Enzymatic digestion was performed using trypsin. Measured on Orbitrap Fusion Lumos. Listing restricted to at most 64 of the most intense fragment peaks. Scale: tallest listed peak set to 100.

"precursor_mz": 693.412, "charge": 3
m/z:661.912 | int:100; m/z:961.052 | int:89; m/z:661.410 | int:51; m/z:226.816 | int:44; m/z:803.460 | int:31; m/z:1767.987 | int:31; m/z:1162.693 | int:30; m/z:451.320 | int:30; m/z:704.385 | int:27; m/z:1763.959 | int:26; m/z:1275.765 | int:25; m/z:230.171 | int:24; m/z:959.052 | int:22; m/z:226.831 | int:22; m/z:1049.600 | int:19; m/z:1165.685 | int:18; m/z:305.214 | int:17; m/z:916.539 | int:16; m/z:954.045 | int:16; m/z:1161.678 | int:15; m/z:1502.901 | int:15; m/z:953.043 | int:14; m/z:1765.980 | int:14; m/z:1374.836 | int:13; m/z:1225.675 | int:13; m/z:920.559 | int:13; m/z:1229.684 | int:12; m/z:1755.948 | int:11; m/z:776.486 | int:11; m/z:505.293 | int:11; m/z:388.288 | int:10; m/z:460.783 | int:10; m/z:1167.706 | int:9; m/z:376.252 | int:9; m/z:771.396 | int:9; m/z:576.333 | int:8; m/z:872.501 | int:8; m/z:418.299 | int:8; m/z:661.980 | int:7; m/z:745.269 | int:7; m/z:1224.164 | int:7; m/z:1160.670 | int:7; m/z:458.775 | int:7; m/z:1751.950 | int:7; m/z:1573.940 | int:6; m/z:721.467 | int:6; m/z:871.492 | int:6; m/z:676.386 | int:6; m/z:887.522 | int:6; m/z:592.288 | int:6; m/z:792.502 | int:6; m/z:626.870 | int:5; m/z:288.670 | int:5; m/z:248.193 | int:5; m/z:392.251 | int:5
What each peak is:
721.467,y3 +NK[TMTpro]R
792.502,y4 +A
920.559,y5 +Q
460.783,y5 2+
1049.600,y6 +E
1162.693,y7 +I
1275.765,y8 +I
1374.836,y9 +V
1502.901,y10 +Q
1573.940,y11 +A
376.252,b1 +[TMTpro]-A
505.293,b2 +E
576.333,b3 +A
704.385,b4 +Q
803.460,b5 +V
916.539,b6 +I
305.214,tag ion
Leading candidate: [TMTpro]-AEAQVIIEQANK[TMTpro]R (secure)
Formula: C78[13C]14H158N22[15N]4O27
Intensity explained: 27%
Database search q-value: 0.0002
Order taken from the database: N11-R13